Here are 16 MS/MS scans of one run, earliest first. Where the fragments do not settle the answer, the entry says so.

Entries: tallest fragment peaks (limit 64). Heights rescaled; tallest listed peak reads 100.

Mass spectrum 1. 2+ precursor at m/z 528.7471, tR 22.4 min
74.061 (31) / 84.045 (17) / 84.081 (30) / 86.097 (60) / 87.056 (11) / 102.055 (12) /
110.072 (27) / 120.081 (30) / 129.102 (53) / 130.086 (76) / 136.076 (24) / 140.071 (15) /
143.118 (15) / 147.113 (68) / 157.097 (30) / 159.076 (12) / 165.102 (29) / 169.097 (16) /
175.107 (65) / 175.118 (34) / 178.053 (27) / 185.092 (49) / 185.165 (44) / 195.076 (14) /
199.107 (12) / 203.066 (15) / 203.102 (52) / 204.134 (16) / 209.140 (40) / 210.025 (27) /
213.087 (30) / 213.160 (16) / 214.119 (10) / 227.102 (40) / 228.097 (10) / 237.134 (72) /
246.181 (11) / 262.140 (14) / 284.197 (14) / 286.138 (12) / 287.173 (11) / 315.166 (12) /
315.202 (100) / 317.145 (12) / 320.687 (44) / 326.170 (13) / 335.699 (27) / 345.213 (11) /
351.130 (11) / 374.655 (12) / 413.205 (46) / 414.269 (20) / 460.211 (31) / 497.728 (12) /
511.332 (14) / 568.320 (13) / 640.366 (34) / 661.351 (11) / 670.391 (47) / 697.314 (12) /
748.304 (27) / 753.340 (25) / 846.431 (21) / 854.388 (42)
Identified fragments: {"147.113": "y1 +K", "753.340": "y6", "854.388": "y7 +T", "203.102": "b2 +TT", "129.102": "y1-H2O", "130.086": "y1-NH3", "185.092": "b2-H2O", "286.138": "b3-H2O", "74.061": "a1", "175.107": "a2", "84.045": "imm. E-H2O", "84.081": "imm. K-NH3", "87.056": "imm. N", "102.055": "imm. E", "120.081": "imm. F"}
Suggested sequence: TTTSEENFK (leaning, 65%); else other (doubtful, 35%)

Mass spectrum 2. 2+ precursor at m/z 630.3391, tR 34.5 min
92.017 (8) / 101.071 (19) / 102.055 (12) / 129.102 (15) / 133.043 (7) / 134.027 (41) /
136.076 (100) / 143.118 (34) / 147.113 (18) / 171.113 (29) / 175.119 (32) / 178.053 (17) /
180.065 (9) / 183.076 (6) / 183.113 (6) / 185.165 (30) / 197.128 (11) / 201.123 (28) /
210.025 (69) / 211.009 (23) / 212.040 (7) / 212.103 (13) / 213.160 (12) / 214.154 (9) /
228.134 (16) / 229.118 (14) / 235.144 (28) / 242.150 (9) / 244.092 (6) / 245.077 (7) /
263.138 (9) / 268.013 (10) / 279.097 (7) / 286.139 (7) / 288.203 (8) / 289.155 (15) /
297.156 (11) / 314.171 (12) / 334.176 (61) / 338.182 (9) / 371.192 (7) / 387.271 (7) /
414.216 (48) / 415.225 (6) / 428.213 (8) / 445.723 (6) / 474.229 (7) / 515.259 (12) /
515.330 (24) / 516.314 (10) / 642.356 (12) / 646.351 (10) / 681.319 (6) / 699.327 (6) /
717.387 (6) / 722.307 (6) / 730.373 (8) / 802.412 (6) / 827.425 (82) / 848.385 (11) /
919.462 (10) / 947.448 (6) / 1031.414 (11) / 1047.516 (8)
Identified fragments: {"147.113": "y1 +K", "415.225": "y4 +NGP", "642.356": "y6 +VQ", "919.462": "y8 +NY", "1047.516": "y9 +Q", "213.160": "b2 +LV", "717.387": "b6", "129.102": "y1-H2O", "185.165": "a2", "101.071": "imm. Q", "136.076": "imm. Y"}
Suggested sequence: LVQNYVQNGPK (leaning, 65%); else other (doubtful, 35%)

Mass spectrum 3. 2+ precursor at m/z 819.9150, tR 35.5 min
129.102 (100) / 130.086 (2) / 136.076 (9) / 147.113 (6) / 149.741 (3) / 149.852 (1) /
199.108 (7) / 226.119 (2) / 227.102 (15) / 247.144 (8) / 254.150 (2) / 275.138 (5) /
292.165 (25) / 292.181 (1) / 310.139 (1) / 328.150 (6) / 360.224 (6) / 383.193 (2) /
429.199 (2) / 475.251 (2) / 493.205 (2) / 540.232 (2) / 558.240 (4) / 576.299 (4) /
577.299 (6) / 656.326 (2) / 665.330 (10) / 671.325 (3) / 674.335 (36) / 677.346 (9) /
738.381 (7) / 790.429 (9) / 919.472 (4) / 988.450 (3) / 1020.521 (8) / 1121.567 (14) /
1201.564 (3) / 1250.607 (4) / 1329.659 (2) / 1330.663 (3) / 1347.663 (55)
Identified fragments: none made
Suggested sequence: none found

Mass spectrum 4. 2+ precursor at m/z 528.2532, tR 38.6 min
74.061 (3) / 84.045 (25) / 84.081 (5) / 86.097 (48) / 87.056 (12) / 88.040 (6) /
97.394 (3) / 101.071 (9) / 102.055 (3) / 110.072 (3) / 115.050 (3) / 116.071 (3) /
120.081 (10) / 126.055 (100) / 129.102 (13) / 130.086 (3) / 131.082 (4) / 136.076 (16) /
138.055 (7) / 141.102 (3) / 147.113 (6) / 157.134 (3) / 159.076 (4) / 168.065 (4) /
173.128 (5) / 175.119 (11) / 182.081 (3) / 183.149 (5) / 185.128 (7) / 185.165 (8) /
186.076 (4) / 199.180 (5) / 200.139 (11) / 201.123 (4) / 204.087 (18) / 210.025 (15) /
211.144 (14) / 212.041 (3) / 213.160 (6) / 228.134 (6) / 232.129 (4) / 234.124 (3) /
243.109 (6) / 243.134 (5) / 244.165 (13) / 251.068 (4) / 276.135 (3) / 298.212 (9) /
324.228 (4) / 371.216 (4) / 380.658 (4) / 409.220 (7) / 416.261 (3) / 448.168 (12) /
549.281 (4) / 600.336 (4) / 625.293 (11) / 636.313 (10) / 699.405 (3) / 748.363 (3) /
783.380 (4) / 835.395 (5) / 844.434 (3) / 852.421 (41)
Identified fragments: {"175.119": "y1 +R", "549.281": "y4 +C(cam)LT", "636.313": "y5 +S", "783.380": "y6 +F", "159.076": "b2 +AS", "131.082": "a2", "74.061": "imm. T", "86.097": "imm. L/I", "87.056": "imm. N", "120.081": "imm. F"}
Suggested sequence: ASNFSC(cam)LTR (leaning, 65%); else other (doubtful, 35%)

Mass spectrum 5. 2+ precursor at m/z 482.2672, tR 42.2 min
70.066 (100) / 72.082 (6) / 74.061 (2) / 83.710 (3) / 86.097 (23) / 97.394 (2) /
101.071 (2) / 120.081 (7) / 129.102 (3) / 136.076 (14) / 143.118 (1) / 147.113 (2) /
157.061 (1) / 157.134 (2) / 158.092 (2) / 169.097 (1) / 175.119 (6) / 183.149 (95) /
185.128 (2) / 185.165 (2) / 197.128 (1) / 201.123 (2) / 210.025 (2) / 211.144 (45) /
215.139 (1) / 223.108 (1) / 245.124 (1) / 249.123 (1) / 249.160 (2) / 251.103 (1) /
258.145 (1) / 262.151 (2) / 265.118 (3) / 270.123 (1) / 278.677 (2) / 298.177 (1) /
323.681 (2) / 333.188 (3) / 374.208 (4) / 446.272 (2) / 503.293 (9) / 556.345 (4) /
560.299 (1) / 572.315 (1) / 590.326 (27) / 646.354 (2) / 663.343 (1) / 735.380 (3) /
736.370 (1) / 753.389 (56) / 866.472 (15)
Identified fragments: {"175.119": "y1 +R", "262.151": "y2 +S", "333.188": "y3 +A", "446.272": "y4 +L", "503.293": "y5 +G", "590.326": "y6 +S", "753.389": "y7 +Y", "866.472": "y8 +L", "211.144": "b2 +PL", "374.208": "b3 +Y", "158.092": "y1-NH3", "245.124": "y2-NH3", "572.315": "y6-H2O", "735.380": "y7-H2O", "183.149": "a2", "157.134": "int. LA-CO", "185.128": "int. LA", "223.108": "int. YS-CO", "251.103": "int. YS", "258.145": "int. SGL", "70.066": "imm. P", "86.097": "imm. L/I", "136.076": "imm. Y"}
Suggested sequence: PLYSGLASR (confident, 99%)

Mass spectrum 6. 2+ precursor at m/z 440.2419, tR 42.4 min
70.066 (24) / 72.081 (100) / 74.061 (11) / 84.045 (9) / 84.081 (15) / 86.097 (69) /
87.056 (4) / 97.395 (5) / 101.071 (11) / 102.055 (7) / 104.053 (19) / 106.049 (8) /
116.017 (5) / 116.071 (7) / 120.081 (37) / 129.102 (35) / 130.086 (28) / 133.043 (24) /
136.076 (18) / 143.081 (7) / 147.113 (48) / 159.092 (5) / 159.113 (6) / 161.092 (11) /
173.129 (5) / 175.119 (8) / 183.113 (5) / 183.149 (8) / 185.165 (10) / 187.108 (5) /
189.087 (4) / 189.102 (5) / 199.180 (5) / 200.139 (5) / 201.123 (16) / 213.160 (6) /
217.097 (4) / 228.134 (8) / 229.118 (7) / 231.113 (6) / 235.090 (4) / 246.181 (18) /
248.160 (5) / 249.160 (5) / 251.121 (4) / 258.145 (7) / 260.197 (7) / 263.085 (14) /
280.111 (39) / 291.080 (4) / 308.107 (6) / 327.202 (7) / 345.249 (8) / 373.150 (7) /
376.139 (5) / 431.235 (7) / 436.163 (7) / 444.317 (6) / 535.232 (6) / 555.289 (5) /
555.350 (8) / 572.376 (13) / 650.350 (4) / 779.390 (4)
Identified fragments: {"147.113": "y1 +K", "246.181": "y2 +V", "345.249": "y3 +V", "444.317": "y4 +V", "572.376": "y5 +Q", "308.107": "b2 +C(cam)F", "436.163": "b3 +Q", "535.232": "b4 +V", "129.102": "y1-H2O", "130.086": "y1-NH3", "555.350": "y5-NH3", "133.043": "a1", "280.111": "a2", "431.235": "parent-H2O++", "200.139": "int. QV-CO", "228.134": "int. QV", "327.202": "int. QVV", "72.081": "imm. V", "84.045": "imm. Q-NH3", "84.081": "imm. K-NH3", "101.071": "imm. Q", "120.081": "imm. F"}
Suggested sequence: C(cam)FQVVVK (confident, 98%)

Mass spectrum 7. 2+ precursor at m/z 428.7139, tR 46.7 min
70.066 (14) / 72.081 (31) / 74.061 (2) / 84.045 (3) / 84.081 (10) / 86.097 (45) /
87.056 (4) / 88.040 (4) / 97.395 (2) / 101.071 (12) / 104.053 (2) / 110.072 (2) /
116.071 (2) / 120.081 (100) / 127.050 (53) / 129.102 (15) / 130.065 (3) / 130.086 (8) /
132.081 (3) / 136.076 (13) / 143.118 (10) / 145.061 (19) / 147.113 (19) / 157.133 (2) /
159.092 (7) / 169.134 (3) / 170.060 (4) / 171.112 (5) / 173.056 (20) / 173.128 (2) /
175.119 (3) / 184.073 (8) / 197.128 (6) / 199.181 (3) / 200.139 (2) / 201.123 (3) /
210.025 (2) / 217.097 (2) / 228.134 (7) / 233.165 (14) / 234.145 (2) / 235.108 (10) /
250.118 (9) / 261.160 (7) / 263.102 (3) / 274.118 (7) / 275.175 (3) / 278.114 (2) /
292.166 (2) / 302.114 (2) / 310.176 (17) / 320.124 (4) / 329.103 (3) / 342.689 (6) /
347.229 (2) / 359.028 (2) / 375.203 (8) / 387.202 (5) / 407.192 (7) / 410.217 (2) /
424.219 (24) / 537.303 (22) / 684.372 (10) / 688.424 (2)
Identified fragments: {"147.113": "y1 +K", "310.176": "y2 +Y", "424.219": "y3 +N", "537.303": "y4 +L", "684.372": "y5 +F", "342.689": "y5++", "173.056": "b2 +GD", "320.124": "b3 +F", "129.102": "y1-H2O", "130.086": "y1-NH3", "292.166": "y2-H2O", "407.192": "y3-NH3", "302.114": "b3-H2O", "145.061": "a2", "200.139": "int. LN-CO", "228.134": "int. LN", "233.165": "int. FL-CO", "235.108": "int. DF-CO", "250.118": "int. NY-CO", "261.160": "int. FL", "263.102": "int. DF", "278.114": "int. NY", "375.203": "int. FLN", "84.081": "imm. K-NH3", "86.097": "imm. L/I", "87.056": "imm. N", "88.040": "imm. D", "120.081": "imm. F", "136.076": "imm. Y"}
Suggested sequence: GDFLNYK (confident, 98%)

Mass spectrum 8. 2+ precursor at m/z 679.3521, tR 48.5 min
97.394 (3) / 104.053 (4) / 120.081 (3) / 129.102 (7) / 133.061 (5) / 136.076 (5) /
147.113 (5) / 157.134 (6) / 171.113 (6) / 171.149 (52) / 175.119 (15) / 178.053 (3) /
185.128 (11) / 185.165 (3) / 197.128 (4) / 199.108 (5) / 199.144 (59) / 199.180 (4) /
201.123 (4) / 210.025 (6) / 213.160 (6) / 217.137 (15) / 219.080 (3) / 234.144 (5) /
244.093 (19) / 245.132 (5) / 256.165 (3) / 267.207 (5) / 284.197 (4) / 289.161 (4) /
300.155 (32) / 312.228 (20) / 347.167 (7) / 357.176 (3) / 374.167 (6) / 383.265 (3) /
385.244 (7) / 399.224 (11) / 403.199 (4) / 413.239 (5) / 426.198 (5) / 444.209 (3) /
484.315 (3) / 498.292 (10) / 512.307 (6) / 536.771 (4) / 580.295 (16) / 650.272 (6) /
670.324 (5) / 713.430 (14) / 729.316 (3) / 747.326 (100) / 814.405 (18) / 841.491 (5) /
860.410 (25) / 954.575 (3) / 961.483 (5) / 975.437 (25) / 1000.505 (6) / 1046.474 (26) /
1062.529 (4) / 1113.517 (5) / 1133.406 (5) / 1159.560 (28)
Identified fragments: none made
Suggested sequence: no reliable match

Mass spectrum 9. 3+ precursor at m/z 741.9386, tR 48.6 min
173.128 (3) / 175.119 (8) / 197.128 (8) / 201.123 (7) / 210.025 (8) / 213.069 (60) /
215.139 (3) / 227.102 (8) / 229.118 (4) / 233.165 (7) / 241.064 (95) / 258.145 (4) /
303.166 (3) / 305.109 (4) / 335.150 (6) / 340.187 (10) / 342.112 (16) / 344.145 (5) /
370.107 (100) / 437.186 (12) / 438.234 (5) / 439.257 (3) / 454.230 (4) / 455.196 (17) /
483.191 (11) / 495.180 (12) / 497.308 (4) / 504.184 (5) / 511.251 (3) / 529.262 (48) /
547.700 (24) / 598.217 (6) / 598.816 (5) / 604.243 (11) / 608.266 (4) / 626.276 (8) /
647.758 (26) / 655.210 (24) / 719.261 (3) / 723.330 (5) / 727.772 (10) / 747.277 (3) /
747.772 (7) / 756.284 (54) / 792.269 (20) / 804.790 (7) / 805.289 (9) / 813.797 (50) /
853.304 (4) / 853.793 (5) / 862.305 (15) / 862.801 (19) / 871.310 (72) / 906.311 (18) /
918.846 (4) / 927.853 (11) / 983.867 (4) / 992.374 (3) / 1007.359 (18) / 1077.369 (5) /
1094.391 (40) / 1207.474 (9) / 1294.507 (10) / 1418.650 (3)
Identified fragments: {"175.119": "y1 +R", "335.150": "y2 +C(cam)", "495.180": "y3 +C(cam)", "655.210": "y4 +C(cam)", "792.269": "y5 +H", "906.311": "y6 +N", "1007.359": "y7 +T", "504.184": "y7++", "1094.391": "y8 +S", "547.700": "y8++", "1207.474": "y9 +L", "604.243": "y9++", "1294.507": "y10 +S", "647.758": "y10++", "727.772": "y11++ +C(cam)", "756.284": "y12++ +G", "813.797": "y13++ +D", "871.310": "y14++ +D", "927.853": "y15++ +L", "992.374": "y16++ +E", "241.064": "b2 +C(pyrocam)P", "370.107": "b3 +E", "483.191": "b4 +L", "598.217": "b5 +D", "1077.369": "y8-NH3", "719.261": "y11-NH3++", "747.277": "y12-H2O++", "747.772": "y12-NH3++", "804.790": "y13-H2O++", "805.289": "y13-NH3++", "862.305": "y14-H2O++", "862.801": "y14-NH3++", "918.846": "y15-H2O++", "983.867": "y16-NH3++", "213.069": "a2", "342.112": "a3", "455.196": "a4", "173.128": "int. SL-CO", "201.123": "int. SL", "227.102": "int. PE", "229.118": "int. LD", "340.187": "int. PEL", "344.145": "int. LDD"}
Suggested sequence: C(pyrocam)PELDDGC(cam)SLSTNHC(cam)C(cam)C(cam)R (leaning, 75%); else other (doubtful, 25%)

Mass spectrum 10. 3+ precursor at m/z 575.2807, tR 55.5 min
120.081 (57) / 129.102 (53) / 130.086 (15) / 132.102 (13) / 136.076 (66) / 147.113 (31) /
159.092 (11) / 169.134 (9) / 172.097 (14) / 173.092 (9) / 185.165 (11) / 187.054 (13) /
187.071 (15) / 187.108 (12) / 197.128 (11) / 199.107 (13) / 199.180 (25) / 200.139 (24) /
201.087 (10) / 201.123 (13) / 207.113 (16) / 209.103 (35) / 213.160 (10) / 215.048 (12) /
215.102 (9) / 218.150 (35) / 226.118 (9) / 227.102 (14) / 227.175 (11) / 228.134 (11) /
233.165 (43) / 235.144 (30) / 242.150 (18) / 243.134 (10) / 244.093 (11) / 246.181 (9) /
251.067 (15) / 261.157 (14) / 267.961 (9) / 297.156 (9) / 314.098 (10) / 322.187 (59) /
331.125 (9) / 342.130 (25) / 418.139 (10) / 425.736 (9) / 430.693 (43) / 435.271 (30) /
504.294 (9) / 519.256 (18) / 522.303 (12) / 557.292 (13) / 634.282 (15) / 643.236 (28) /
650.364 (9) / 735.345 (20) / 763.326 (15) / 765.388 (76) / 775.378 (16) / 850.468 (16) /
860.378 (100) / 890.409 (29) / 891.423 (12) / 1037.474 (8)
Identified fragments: {"147.113": "y1 +K", "218.150": "y2 +A", "519.256": "y4 +WD", "634.282": "y5 +D", "763.326": "y6 +E", "860.378": "y7 +P", "430.693": "y7++", "209.103": "b2 +AH", "322.187": "b3 +L", "435.271": "b4 +L", "522.303": "b5 +S", "650.364": "b6 +Q", "765.388": "b7 +D", "129.102": "y1-H2O", "130.086": "y1-NH3", "200.139": "y2-H2O", "201.123": "y2-NH3", "504.294": "b5-H2O", "331.125": "int. SQD", "342.130": "int. PED", "643.236": "int. PEDWD", "159.092": "imm. W"}
Suggested sequence: AHLLSQDVPEDWDAK (confident, 99%)

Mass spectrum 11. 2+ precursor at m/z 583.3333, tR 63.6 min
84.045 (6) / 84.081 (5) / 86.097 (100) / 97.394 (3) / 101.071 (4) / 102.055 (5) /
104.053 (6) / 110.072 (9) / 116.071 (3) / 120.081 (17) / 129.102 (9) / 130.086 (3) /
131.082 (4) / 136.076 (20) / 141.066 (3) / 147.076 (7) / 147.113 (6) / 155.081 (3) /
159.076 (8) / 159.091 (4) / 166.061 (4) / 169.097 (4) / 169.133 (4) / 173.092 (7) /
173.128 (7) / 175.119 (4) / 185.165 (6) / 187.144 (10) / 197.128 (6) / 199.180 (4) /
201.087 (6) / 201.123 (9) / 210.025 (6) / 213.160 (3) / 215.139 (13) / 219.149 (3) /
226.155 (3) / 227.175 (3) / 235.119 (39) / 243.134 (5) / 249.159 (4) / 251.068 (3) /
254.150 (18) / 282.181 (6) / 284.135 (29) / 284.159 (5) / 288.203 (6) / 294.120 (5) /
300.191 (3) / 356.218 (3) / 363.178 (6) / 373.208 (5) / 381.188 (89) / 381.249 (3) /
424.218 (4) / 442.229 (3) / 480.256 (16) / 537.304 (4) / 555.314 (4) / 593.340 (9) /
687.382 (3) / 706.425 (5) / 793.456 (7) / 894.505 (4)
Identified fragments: {"147.076": "y1 +Q", "284.135": "y2 +H", "381.188": "y3 +P", "480.256": "y4 +V", "593.340": "y5 +L", "706.425": "y6 +L", "793.456": "y7 +S", "894.505": "y8 +T", "159.076": "b2 +GT", "373.208": "b4 +LT", "363.178": "y3-H2O", "141.066": "b2-H2O", "254.150": "b3-H2O", "442.229": "b5-H2O", "555.314": "b6-H2O", "131.082": "a2", "169.133": "int. VP-CO", "173.128": "int. SL-CO", "185.165": "int. LV-CO", "187.144": "int. TL-CO", "197.128": "int. VP", "199.180": "int. LL-CO", "201.123": "int. SL", "213.160": "int. LV", "215.139": "int. TL", "227.175": "int. LL", "235.119": "int. PH", "84.045": "imm. Q-NH3", "86.097": "imm. L/I", "101.071": "imm. Q", "110.072": "imm. H"}
Suggested sequence: GTLTSLLVPHQ (confident, 99%)

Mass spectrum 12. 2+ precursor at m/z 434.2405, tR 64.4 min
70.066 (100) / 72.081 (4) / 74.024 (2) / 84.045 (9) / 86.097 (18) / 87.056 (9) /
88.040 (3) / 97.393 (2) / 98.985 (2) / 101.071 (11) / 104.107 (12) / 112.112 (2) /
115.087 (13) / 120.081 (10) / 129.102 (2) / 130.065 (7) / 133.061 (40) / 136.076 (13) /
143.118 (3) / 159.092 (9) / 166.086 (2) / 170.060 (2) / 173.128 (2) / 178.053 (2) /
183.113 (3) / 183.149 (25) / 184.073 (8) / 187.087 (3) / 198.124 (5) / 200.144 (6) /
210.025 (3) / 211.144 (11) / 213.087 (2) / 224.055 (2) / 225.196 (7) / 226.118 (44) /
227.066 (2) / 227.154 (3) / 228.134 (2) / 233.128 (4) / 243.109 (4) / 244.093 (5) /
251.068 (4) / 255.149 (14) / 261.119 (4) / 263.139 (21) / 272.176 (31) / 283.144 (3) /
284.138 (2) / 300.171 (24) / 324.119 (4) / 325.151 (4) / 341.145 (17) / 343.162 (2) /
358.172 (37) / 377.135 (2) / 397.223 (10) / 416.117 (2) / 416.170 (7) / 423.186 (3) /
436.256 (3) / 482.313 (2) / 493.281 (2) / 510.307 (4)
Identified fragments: {"133.061": "y1 +N", "261.119": "y2 +Q", "358.172": "y3 +P", "300.171": "b2 +WL", "397.223": "b3 +P", "510.307": "b4 +I", "243.109": "y2-H2O", "244.093": "y2-NH3", "341.145": "y3-NH3", "272.176": "a2", "482.313": "a4", "183.149": "int. LP-CO", "198.124": "int. PQ-CO", "211.144": "int. LP", "226.118": "int. PQ", "436.256": "int. PIPQ", "70.066": "imm. P", "84.045": "imm. Q-NH3", "86.097": "imm. L/I", "87.056": "imm. N", "101.071": "imm. Q", "159.092": "imm. W"}
Suggested sequence: WLPIPQN (fairly confident, 95%)

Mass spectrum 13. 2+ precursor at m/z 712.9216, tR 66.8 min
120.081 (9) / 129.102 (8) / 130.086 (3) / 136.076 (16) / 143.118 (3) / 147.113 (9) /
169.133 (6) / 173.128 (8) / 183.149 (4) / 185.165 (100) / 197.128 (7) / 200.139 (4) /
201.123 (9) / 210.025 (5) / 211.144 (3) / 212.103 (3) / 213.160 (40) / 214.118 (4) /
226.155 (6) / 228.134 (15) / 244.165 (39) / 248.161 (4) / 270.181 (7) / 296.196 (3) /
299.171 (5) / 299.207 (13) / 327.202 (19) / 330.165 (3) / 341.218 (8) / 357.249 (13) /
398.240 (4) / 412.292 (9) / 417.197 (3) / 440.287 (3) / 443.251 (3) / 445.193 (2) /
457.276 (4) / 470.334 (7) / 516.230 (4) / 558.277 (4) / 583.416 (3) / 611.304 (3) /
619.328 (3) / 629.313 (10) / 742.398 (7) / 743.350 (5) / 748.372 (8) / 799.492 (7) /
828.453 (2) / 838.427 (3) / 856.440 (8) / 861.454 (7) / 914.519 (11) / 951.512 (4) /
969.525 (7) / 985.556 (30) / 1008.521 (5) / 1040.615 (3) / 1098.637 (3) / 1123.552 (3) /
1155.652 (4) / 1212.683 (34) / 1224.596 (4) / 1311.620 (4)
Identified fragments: {"147.113": "y1 +K", "244.165": "y2 +P", "357.249": "y3 +L", "470.334": "y4 +L", "583.416": "y5 +I", "799.492": "y7 +SE", "914.519": "y8 +D", "985.556": "y9 +A", "1098.637": "y10 +I", "1155.652": "y11 +G", "1212.683": "y12 +G", "213.160": "b2 +IV", "270.181": "b3 +G", "327.202": "b4 +G", "440.287": "b5 +I", "129.102": "y1-H2O", "130.086": "y1-NH3", "226.155": "y2-H2O", "185.165": "a2", "299.207": "a4", "412.292": "a5", "183.149": "int. LP-CO", "211.144": "int. LP", "214.118": "int. VGG", "228.134": "int. GGI", "299.171": "int. GGIA", "330.165": "int. SEI", "443.251": "int. SEIL", "445.193": "int. DSEI"}
Suggested sequence: IVGGIADSEILLPK (confident, 99%)

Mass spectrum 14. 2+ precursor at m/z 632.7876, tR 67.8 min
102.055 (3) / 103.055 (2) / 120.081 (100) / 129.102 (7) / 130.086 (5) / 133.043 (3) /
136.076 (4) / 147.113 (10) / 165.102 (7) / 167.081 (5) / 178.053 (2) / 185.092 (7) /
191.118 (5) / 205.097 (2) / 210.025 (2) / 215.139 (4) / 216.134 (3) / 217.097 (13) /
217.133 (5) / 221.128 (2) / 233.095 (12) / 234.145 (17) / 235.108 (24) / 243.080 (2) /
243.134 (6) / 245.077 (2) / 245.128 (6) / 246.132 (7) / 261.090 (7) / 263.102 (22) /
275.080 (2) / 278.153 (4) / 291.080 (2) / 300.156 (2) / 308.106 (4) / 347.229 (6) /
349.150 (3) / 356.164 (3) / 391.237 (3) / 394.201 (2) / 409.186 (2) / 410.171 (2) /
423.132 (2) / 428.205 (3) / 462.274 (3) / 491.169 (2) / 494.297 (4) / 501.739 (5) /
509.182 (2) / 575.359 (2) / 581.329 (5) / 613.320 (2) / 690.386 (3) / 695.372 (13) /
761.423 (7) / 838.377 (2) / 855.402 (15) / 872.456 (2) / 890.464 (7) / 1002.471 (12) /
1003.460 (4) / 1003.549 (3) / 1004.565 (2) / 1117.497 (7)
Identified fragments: {"147.113": "y1 +K", "234.145": "y2 +S", "347.229": "y3 +L", "494.297": "y4 +F", "581.329": "y5 +S", "695.372": "y6 +N", "855.402": "y7 +C(cam)", "428.205": "y7++", "1002.471": "y8 +F", "501.739": "y8++", "1117.497": "y9 +D", "263.102": "b2 +FD", "410.171": "b3 +F", "129.102": "y1-H2O", "130.086": "y1-NH3", "216.134": "y2-H2O", "838.377": "y7-NH3", "235.108": "a2", "275.080": "int. C(cam)N", "308.106": "int. FC(cam)", "349.150": "int. NSF", "423.132": "int. DFC(cam)", "509.182": "int. FC(cam)NS", "120.081": "imm. F", "133.043": "imm. C(cam)"}
Suggested sequence: FDFC(cam)NSFLSK (confident, 99%)

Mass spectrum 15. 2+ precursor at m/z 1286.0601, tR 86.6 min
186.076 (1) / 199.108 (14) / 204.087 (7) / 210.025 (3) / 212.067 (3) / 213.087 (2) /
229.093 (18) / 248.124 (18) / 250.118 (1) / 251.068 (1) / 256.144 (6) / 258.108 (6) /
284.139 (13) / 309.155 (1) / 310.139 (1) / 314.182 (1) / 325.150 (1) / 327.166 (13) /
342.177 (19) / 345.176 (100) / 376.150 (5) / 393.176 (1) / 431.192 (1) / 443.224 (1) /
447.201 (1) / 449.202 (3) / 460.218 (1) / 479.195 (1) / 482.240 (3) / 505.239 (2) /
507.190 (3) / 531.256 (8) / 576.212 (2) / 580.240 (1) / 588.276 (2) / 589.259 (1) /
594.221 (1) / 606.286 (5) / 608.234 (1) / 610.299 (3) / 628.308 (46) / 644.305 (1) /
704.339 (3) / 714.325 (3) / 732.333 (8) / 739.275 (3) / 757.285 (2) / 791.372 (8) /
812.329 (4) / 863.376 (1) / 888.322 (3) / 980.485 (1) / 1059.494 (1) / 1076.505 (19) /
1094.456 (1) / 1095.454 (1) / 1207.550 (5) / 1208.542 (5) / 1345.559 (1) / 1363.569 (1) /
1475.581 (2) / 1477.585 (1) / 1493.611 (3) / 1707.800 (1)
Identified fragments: {"248.124": "y2 +TQ", "345.176": "y3 +P", "531.256": "y4 +W", "628.308": "y5 +P", "791.372": "y6 +Y", "1076.505": "y9 +PST", "1207.550": "y10 +M", "229.093": "b2 +NN", "342.177": "b3 +L", "505.239": "b4 +Y", "606.286": "b5 +T", "1493.611": "b12", "327.166": "y3-H2O", "610.299": "y5-H2O", "212.067": "b2-NH3", "325.150": "b3-NH3", "588.276": "b5-H2O", "589.259": "b5-NH3", "1094.456": "b9-H2O", "1095.454": "b9-NH3", "314.182": "a3", "199.108": "int. TP", "213.087": "int. PD", "256.144": "int. PW-CO", "284.139": "int. PW", "376.150": "int. PDY", "447.201": "int. YPW", "449.202": "int. PSTY", "479.195": "int. SYMP", "482.240": "int. PWPT", "507.190": "int. PDYM", "594.221": "int. PDYMS", "732.333": "int. PSTYPW", "757.285": "int. PDYMSY"}
Suggested sequence: NNLYTPDYMSYMPSTYPWPTQ at M+2 (confident, 99%)

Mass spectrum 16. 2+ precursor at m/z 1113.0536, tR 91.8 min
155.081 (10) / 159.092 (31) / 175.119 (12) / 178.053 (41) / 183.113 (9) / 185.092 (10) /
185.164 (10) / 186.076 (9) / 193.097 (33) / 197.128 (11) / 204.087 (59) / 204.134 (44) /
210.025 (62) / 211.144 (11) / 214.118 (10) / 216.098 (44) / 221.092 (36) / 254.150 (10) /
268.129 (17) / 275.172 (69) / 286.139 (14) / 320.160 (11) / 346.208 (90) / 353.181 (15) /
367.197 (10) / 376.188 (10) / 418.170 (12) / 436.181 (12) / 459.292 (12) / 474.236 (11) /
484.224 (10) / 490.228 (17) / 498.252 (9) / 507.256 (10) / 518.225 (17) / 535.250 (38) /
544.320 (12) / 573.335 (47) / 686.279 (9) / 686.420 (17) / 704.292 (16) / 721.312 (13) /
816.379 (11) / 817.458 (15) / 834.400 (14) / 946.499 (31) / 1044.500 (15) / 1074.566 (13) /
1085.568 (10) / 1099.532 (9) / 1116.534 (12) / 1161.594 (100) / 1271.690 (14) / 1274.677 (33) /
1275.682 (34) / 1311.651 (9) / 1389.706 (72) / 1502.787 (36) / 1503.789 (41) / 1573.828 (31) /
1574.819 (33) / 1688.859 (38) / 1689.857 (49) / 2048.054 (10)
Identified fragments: {"204.134": "y2 +GK", "275.172": "y3 +A", "346.208": "y4 +A", "459.292": "y5 +L", "573.335": "y6 +N", "686.420": "y7 +L", "817.458": "y8 +M", "946.499": "y9 +E", "1074.566": "y10 +Q", "1161.594": "y11 +S", "1274.677": "y12 +I", "1389.706": "y13 +D", "1502.787": "y14 +L", "1573.828": "y15 +A", "1688.859": "y16 +D", "221.092": "b2 +GY", "436.181": "b4 +TN", "535.250": "b5 +V", "721.312": "b7 +DA", "834.400": "b8 +L", "418.170": "b4-H2O", "518.225": "b5-NH3", "704.292": "b7-NH3", "1044.500": "b10-H2O", "193.097": "a2", "507.256": "a5", "214.118": "int. NV", "216.098": "int. TN", "286.139": "int. VDA", "1275.682": "y12 isotope", "1503.789": "y14 isotope", "1574.819": "y15 isotope", "1689.857": "y16 isotope"}
Suggested sequence: GYTNVDALDISQEMLNLAAGK at M+2 (confident, 99%)

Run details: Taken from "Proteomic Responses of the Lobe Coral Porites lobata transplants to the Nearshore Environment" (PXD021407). Taxon: Porites lobata. The sample: material: coral fragment; extract: host S9 post-mitochondrial protein fraction, tryptic digest. Protease used: trypsin. Instrument: Q Exactive (fragmentation by HCD).